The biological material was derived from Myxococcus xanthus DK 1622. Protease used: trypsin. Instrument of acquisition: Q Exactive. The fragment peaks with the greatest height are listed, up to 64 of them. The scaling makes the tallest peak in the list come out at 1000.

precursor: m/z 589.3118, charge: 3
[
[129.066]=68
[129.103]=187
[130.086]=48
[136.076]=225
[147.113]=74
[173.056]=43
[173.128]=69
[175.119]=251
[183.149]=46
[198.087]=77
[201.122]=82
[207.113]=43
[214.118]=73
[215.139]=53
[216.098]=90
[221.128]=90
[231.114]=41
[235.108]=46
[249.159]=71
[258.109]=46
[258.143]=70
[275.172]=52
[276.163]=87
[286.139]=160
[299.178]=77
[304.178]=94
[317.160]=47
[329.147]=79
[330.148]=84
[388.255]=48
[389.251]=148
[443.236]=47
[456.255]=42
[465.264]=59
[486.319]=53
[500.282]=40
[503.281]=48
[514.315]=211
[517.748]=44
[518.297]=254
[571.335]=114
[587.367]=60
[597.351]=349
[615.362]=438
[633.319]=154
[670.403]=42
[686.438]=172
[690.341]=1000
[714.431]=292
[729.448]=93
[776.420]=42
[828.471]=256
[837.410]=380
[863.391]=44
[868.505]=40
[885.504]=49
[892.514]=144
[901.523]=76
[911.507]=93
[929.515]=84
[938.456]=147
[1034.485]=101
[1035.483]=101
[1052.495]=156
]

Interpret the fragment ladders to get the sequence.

The 3+ precursor ion, m/z 589.3118, has neutral mass 1764.914 Da.

y ladder from the C-terminus, baseline water + proton = 19.018:
y1 175.119: +156.101 = R
y2 276.163: +101.044 = T
y3 389.251: +113.088 = L/I
y4 518.297: +129.046 = E
y5 633.319: +115.022 = D
y6 690.341: +57.022 = G
y7 837.410: +147.069 = F
y8 938.456: +101.046 = T
y9 1052.495: +114.039 = N
Subtract the last y ion from the whole peptide (MH+): 713.43 = a stretch of undetermined residues

b series read N-terminus first; origin at a proton (1.007):
b2 304.178: +303.171 = possibly F + R (order not shown)
b4 514.315: +210.137 = possibly L/I + P (order not shown)
b5 615.362: +101.047 = T
b6 714.431: +99.069 = V
b7 828.471: +114.040 = N
b8 929.515: +101.044 = T

Together the steps give <303.171><210.137>TVNTFGDELTR, with each open stretch written as its mass. I and L are not distinguished.

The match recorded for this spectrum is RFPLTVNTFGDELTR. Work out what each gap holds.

303.171 = RF (calculated 303.170)
210.137 = PL (calculated 210.137)
Calculated mass 1764.916 Da; observed 1764.914 Da.

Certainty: secure, 99%
Fragment annotation: y(1) 175.119 | y(2) 276.163 | y(3) 389.251 | y(4) 518.297 | y(5) 633.319 | y(5)^2 317.160 | y(6) 690.341 | y(7) 837.410 | y(8) 938.456 | y(9) 1052.495 | b(2) 304.178 | b(4) 514.315 | b(5) 615.362 | b(6) 714.431 | b(7) 828.471 | b(8) 929.515 | b(8)^2 465.264 | y(4)-H2O 500.282 | y(9)-H2O 1034.485 | y(9)-NH3 1035.483 | y(9)-H2O^2 517.748 | b(5)-H2O 597.351 | b(5)-H2O^2 299.178 | b(8)-H2O 911.507 | b(8)-H2O^2 456.255 | a(4) 486.319 | a(5) 587.367 | a(6) 686.438 | a(8) 901.523 | internal GD 173.056 | internal TV-CO 173.128 | internal NT-H2O 198.087 | internal TV 201.122 | internal VN 214.118 | internal LT 215.139 | internal NT 216.098